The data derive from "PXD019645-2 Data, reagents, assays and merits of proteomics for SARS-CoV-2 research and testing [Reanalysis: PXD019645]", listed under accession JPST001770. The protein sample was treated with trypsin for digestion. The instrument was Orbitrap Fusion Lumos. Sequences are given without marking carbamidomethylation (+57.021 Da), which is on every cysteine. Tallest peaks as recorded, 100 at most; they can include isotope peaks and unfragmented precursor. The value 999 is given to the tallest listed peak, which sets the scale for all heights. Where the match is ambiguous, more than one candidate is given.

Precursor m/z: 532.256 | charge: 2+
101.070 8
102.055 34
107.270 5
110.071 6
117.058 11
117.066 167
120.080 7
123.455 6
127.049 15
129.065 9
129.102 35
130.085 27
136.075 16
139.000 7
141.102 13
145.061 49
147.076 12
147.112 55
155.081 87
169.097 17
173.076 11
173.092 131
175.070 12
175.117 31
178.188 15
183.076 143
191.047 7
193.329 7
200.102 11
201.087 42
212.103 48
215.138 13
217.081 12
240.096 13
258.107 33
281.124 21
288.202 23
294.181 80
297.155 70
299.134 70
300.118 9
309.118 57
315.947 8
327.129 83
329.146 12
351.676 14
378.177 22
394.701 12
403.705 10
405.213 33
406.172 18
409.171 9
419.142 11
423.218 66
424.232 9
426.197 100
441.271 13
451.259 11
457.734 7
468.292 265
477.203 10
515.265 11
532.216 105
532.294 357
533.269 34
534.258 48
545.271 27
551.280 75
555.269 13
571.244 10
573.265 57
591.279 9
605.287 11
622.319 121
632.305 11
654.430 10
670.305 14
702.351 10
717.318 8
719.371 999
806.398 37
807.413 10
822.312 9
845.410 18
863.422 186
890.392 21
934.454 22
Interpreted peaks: y6 = 719.371; y8 = 863.422; internal-GS-CO = 117.066; b2-H2O = 183.076; a2 = 173.092; y5 = 622.319; internal-PAQE = 426.197; b4-H2O = 327.129; y2 = 294.181; y4 = 551.280; internal-PAQ = 297.155; y3 = 423.218; internal-PAQEF = 573.265; y1 = 147.112; internal-GS = 145.061; y4-NH3 = 534.258; b2 = 201.087; y7 = 806.398; y1-H2O = 129.102; a1 = 102.055; y4-H2O = 533.269; b3 = 258.107; y3-H2O = 405.213; y1-NH3 = 130.085; y9 = 934.454; y8-H2O = 845.410; internal-PA = 169.097; internal-GS-H2O = 127.049; y6-NH3^2 = 351.676; internal-PA-CO = 141.102; b3-H2O = 240.096; internal-AQE = 329.146; y7-H2O^2 = 394.701; y5-NH3 = 605.287; internal-AQ = 200.102; y6-NH3 = 702.351; y7^2 = 403.705; internal-AG = 129.065; Q immonium = 101.070; F immonium = 120.080
Best match: EAGSPAQEFK
Match confidence: confident
PTMs: none | Intensity explained: 66% | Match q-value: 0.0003 | Neutral mass: 1062.497 Da | Residues whose order the peaks leave open: none